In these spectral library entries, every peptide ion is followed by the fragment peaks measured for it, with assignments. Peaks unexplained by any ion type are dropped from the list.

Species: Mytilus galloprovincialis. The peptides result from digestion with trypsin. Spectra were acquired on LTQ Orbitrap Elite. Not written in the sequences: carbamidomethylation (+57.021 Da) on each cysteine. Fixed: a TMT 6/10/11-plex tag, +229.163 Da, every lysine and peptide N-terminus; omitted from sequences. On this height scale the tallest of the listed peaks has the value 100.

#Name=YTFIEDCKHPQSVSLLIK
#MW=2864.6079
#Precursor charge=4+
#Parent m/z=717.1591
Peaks
110.071 ... 58 immonium H; 120.081 ... 15 immonium F; 198.123 ... 10 PQ-CO internal
226.119 ... 23 PQ internal; 230.170 ... 90 whole tag; 295.140 ... 16 PQS-H2O internal
313.151 ... 23 PQS internal; 365.237 ... 9 a1; 376.276 ... 99 y1
393.232 ... 13 b1; 489.360 ... 100 y2; 494.280 ... 12 b2
602.444 ... 83 y3; 641.350 ... 60 b3; 715.528 ... 32 y4
754.436 ... 33 b4; 758.396 ... 14 b8++; 802.560 ... 86 y5
883.470 ... 17 b5; 901.624 ... 25 y6; 988.660 ... 46 y7
998.499 ... 60 b6; 1158.527 ... 10 b7; 1213.770 ... 16 y9
1624.854 ... 15 a9; 1652.848 ... 37 b9
Match probability: 99%

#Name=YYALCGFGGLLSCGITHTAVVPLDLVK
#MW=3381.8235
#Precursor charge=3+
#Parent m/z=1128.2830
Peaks
110.071 ... 17 immonium H; 230.169 ... 26 whole tag; 376.276 ... 12 y1
393.233 ... 16 b1; 475.344 ... 7 y2; 556.298 ... 18 b2
588.429 ... 17 y3; 627.331 ... 22 b3; 703.457 ... 10 y4
740.418 ... 21 b4; 872.453 ... 7 a5; 900.445 ... 15 b5
913.590 ... 100 y6; 957.471 ... 9 b6; 1012.657 ... 26 y7
1111.721 ... 8 y8; 1182.761 ... 11 y9; 1218.572 ... 38 b9
1283.808 ... 12 y10; 1331.666 ... 19 b10; 1444.735 ... 8 b11
1531.767 ... 11 b12; 1748.818 ... 16 b14
Match probability: 99%